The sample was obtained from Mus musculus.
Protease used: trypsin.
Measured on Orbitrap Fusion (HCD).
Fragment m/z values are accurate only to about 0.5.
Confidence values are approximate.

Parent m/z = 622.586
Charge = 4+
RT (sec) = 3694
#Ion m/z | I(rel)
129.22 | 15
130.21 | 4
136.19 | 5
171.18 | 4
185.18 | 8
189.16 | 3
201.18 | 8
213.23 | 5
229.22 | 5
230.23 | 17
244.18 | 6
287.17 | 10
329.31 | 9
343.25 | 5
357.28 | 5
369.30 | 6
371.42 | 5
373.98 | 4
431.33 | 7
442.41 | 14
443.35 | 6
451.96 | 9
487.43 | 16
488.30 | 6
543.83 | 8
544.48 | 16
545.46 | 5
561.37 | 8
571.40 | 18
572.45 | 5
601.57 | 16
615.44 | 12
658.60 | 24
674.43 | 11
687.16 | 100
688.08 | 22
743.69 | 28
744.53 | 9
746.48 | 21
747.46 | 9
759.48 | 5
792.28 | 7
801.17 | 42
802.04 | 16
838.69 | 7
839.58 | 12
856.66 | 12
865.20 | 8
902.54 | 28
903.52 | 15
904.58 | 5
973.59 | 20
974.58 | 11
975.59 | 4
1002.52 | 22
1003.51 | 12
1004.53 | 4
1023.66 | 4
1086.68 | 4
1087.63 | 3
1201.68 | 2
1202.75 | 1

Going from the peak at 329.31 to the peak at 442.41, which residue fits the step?
The gap comes to 113.10. The residue that fits is leucine or isoleucine (L/I), residue mass 113.08.

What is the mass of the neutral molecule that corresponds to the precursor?
The calculation (m/z − 1.00728) × 4 returns 2486.315 Da.

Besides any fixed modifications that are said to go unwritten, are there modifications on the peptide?
Negative.

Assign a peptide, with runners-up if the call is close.
TKVIESTQDLGNDLAGVMALQRK
Est. probability: 0.99
Close rivals: none close

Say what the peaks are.
431.33 [y_3], 544.48 [y_4], 615.44 [y_5], 746.48 [y_6], 373.98 [y_6++], 902.54 [y_8], 451.96 [y_8++], 973.59 [y_9], 487.43 [y_9++], 1086.68 [y_10], 543.83 [y_10++], 1201.68 [y_11], 601.57 [y_11++], 658.60 [y_12++], 687.16 [y_13++], 743.69 [y_14++], 801.17 [y_15++], 865.20 [y_16++], 1023.66 [y_19++], 230.23 [b_2], 329.31 [b_3], 442.41 [b_4], 571.40 [b_5], 759.48 [b_7], 1002.52 [b_9], 129.22 [y_1-H2O], 545.46 [y_4 M+1], 572.45 [b_5 M+1], 747.46 [y_6 M+1], 903.52 [y_8 M+1], 1003.51 [b_9 M+1], 1202.75 [y_11 M+1]

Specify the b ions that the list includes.
b2, b3, b4, b5, b7 and b9.

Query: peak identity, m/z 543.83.
m/z 543.83 is y_10++: the last 10 residues (LAGVMALQRK), charge 2+.

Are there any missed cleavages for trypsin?
Yes, 2: after K2 and R22.